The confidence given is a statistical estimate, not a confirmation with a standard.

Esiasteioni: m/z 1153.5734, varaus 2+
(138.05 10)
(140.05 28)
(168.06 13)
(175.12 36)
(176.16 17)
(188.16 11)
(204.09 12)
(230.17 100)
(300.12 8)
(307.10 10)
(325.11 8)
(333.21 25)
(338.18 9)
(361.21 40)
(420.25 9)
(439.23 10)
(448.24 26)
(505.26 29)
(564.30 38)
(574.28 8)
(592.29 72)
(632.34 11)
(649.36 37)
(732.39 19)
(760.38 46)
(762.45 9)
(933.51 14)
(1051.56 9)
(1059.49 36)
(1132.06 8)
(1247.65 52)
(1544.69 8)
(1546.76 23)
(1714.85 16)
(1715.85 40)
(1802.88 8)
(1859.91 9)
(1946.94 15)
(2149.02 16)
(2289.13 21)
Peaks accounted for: 230.17 -> cleaved tag, 592.29 -> b4, 1247.65 -> y10, 760.38 -> b6, 361.21 -> b1, 564.30 -> a4, 649.36 -> y5, 175.12 -> y1, 1059.49 -> b9, 505.26 -> b3, 448.24 -> b2, 333.21 -> a1, 1546.76 -> y13, 732.39 -> a6, 1714.85 -> y15, 933.51 -> y8, 632.34 -> y5-17, 439.23 -> y3, 420.25 -> a2, 338.18 -> y2, 762.45 -> y6, 1544.69 -> b13, 574.28 -> b4-18, 300.12 -> int PSD
Sequence: (tmt)-MSGSPAPSDWQGNLPITYR
Posterior probability: 99%
Also possible: none
PTMs: a TMT 6/10/11-plex tag on the N-terminus
Molecular formula: C99[13C]4H157N26[15N]O31S
Monoisotopic mass: 2305.1364 Da
Precursor error: -1.8 ppm
Bonds covered: 12 of 18
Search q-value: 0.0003
Protein match: glutamate carboxypeptidase II (NEMVEDRAFT_v1g116624, A7SFK9)
Position in protein: 244-262
Protein's organism: Nematostella vectensis
Measured neutral mass: 2305.132 Da
Residues whose order the peaks leave open: P5-A6, P7-D9, W10-Q11, G12-N13, P15-I16

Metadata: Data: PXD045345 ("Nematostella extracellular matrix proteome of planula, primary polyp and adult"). Sample: Nematostella vectensis. Sample conditions: material: decellularized mesoglea (extracellular matrix). The protein sample was treated with trypsin for digestion. Acquired on Q Exactive.